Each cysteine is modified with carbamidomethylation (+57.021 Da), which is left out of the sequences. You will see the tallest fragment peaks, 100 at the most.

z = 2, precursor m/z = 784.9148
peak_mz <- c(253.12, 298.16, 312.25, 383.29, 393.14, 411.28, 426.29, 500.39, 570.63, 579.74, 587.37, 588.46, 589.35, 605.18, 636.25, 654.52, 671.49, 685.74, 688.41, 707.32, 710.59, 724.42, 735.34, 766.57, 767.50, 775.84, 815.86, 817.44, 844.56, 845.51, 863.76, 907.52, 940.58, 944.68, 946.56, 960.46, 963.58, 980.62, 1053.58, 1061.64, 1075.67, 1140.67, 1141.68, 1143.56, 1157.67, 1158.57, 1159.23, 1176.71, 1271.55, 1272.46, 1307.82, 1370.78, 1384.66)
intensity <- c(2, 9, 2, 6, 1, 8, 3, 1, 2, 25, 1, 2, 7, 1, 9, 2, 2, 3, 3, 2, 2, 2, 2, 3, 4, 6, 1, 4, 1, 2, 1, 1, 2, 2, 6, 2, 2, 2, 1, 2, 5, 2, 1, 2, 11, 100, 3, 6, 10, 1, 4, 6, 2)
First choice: VVVIPTDEESMIAR(+10.01)
Estimated probability: 99%
PTMs: a heavy SILAC label on R14
Monoisotopic mass: 1567.8155 Da
Mass error: -0.3 ppm
Intensity explained: 64%
Cleavages seen: 4 of 13
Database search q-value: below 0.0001
Taxon: Staphylococcus aureus
Order taken from the database: T6-R14
Peak identities:
m/z 298.16: b3
m/z 383.29: a4
m/z 411.28: b4
m/z 579.74: y10++
m/z 636.25: y11++
m/z 685.74: y12++
m/z 775.84: p-H2O++
m/z 1061.64: y9
m/z 1158.57: y10
m/z 1271.55: y11
m/z 1272.46: y11 isotope
m/z 1370.78: y12

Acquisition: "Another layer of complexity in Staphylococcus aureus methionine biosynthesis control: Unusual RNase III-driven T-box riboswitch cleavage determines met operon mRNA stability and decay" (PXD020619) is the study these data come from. The sample was prepared from Staphylococcus aureus subsp. aureus str. Newman. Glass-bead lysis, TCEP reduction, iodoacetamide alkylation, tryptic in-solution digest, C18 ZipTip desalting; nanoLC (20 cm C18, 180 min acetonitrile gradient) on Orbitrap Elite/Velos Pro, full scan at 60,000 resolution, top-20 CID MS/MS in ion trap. Sample conditions: strain: Newman; material: cells; medium: chemically defined medium without methionine; treatment: methionine addition after methionine deprivation; dose: 10 mM methionine. Peptides were produced with trypsin as the protease. Fragments were measured at unit resolution, so match them within 0.5 m/z.